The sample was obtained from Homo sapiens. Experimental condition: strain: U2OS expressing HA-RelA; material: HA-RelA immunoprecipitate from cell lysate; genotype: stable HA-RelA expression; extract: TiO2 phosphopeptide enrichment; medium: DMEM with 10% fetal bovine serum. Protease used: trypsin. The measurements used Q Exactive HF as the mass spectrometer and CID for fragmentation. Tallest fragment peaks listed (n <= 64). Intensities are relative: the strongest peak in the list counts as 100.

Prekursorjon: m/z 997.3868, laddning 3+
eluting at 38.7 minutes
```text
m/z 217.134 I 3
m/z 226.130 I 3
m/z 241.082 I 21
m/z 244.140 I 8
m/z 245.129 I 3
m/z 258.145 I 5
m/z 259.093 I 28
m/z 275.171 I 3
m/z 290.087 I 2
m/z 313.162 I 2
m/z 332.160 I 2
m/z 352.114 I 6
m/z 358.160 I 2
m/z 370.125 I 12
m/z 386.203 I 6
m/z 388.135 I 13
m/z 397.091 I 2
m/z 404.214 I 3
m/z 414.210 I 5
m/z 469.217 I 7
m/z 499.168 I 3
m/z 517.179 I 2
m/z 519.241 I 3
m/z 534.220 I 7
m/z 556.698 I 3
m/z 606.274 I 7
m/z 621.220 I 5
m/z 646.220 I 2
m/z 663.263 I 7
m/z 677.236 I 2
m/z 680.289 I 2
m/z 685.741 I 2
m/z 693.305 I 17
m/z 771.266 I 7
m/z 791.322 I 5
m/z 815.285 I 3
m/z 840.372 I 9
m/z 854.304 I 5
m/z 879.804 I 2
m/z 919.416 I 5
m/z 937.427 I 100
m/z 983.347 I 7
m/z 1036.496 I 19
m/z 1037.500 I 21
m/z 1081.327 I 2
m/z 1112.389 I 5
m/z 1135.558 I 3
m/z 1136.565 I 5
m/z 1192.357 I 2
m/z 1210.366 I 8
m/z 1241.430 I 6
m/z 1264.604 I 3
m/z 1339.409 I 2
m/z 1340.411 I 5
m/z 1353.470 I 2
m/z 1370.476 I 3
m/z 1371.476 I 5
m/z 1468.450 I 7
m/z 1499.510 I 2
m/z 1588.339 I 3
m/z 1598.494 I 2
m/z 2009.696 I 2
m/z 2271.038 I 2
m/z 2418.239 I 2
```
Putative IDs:
1. RSS[Phospho]TSGDT[Phospho]EEEEEEEVVPFSSDEQK [low, 45%]
2. RS[Phospho]STSGDT[Phospho]EEEEEEEVVPFSSDEQK [very low, 15%]
3. RSSTS[Phospho]GDT[Phospho]EEEEEEEVVPFSSDEQK [very low, 15%]
4. RSST[Phospho]SGDT[Phospho]EEEEEEEVVPFSSDEQK [very low, 15%]
From protein: Zinc finger protein 185 (ZNF185, O15231) | Location: 151-175 | Protein's organism: Homo sapiens
Labelled peaks for the leading candidate: 217.134 [internal PF-CO], 226.130 [b2-H2O], 241.082 [internal EE-H2O], 244.140 [b2], 245.129 [internal PF], 258.145 [y2-NH3], 259.093 [internal EE], 275.171 [y2], 313.162 [b3-H3PO4], 332.160 [internal PFS], 358.160 [internal EEV], 370.125 [internal EEE-H2O], 386.203 [y3-H2O], 388.135 [internal EEE], 404.214 [y3], 414.210 [b4-H3PO4], 469.217 [y8^2], 517.179 [internal EEEE], 519.241 [y4], 534.220 [internal PFSSD], 556.698 [b10-H3PO4^2], 606.274 [y5], 621.220 [b11-H3PO4^2], 663.263 [internal PFSSDE], 685.741 [b12-H3PO4^2], 693.305 [y6], 771.266 [b7], 840.372 [y7], 854.304 [b8-H3PO4], 919.416 [y8-H2O], 937.427 [y8], 983.347 [b9-H3PO4], 1036.496 [y9], 1037.500 [y9 isotope], 1081.327 [b9], 1112.389 [b10-H3PO4], 1135.558 [y10], 1192.357 [b10-H2O], 1210.366 [b10], 1241.430 [b11-H3PO4], 1264.604 [y11], 1339.409 [b11], 1370.476 [b12-H3PO4], 1468.450 [b12], 1499.510 [b13-H3PO4]